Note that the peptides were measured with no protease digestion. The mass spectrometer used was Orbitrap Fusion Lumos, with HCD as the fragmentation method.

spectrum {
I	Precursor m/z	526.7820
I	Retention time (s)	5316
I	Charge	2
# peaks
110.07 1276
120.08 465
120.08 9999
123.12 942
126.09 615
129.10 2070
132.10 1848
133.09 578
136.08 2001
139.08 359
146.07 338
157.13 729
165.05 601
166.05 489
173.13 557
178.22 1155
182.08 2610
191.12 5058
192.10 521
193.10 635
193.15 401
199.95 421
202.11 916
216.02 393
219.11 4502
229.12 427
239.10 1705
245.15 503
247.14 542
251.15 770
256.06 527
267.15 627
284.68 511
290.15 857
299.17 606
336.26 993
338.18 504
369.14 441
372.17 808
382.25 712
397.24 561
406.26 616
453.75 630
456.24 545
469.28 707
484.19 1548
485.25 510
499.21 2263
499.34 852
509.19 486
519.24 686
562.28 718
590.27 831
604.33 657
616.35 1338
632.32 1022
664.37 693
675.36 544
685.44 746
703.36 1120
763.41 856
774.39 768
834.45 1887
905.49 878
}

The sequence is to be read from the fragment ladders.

Taking the precursor at m/z 526.7820 with its charge of 2+, we get a neutral mass of 1051.549 Da.

y series (read from the C-terminus; start 19.018, water plus a proton):
y1 132.10: +113.08 = L/I
y3 382.25: +250.15 = a gap consistent with H + L/I
y4 469.28: +87.03 = S
y5 616.35: +147.07 = F
y6 763.41: +147.06 = F
y7 834.45: +71.04 = A
y8 905.49: +71.04 = A
Whole peptide (MH+) minus the last y ion: 147.07 = F

b ladder (N-terminus first), start = proton (1.007):
b2 219.11: +218.10 = a gap consistent with A + F
b3 290.15: +71.04 = A

Together the steps give FAAFFS{250.15}L, with each open stretch written as its mass. L stands for leucine or isoleucine, which have the same mass.

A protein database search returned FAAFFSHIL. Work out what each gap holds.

250.15: HI, 250.143 by calculation
Its calculated mass is 1051.549 Da, and the precursor gives 1051.549.

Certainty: 0.99
Marked peaks:
ion	m/z
y1	132.10
y3	382.25
y4	469.28
y5	616.35
y6	763.41
y7	834.45
y8	905.49
b2	219.11
b3	290.15
a2	191.12
HI internal	251.15
SHI internal	338.18
FSH internal	372.17
FSHI internal	485.25
FFSH internal	519.24
imm H	110.07
imm F	120.08